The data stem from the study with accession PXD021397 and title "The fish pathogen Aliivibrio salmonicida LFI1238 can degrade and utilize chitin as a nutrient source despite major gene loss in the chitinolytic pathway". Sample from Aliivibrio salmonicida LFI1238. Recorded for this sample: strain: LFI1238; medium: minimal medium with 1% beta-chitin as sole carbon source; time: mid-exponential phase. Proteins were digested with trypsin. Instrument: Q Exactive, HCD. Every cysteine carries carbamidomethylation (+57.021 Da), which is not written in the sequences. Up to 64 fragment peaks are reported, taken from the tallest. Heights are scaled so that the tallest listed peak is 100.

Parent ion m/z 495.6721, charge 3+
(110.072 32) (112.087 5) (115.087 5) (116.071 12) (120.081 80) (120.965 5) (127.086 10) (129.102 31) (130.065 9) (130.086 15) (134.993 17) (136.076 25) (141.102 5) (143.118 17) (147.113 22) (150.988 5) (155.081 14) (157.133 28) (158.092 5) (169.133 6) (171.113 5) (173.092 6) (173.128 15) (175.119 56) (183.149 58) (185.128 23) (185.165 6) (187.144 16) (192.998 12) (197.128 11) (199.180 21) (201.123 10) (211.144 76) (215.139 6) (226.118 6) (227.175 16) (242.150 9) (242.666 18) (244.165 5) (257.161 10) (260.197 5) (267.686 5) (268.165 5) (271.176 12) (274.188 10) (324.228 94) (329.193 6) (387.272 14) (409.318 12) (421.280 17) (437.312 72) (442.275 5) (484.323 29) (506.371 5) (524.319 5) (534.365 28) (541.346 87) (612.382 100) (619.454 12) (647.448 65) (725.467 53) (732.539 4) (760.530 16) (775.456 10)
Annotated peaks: y1+ +R 175.12, y2+ +V 274.19, y3+ +I 387.27, y4+ +P 484.32, y4++ 242.67, y5+ +G 541.35, y5++ 271.18, y6+ +A 612.38, y7+ +L 725.47, b2+ +PI 211.14, b3+ +I 324.23, b4+ +L 437.31, b5+ +P 534.37, b6+ +L 647.45, b7+ +I 760.53, y1-NH3+ 158.09, y2-NH3+ 257.16, y5-NH3+ 524.32, a2+ 183.15, a4+ 409.32, a5+ 506.37, a6+ 619.45, a7+ 732.54, internal GP-CO 127.09, internal GP 155.08, internal LA-CO 157.13, internal LA 185.13, internal II-CO 199.18, internal AGP 226.12, internal II 227.18, internal LAG 242.15, internal GPI 268.17, immonium R-NH3 112.09
Matches:
* PIILPLILAGPIVR 90%
Molecular formula: C73H129N17O15
Mass error: +6.1 ppm
Share of listed intensity explained: 70%
Bonds covered: 12 of 13
Organism: Aliivibrio salmonicida
Observed mass: 1483.994 Da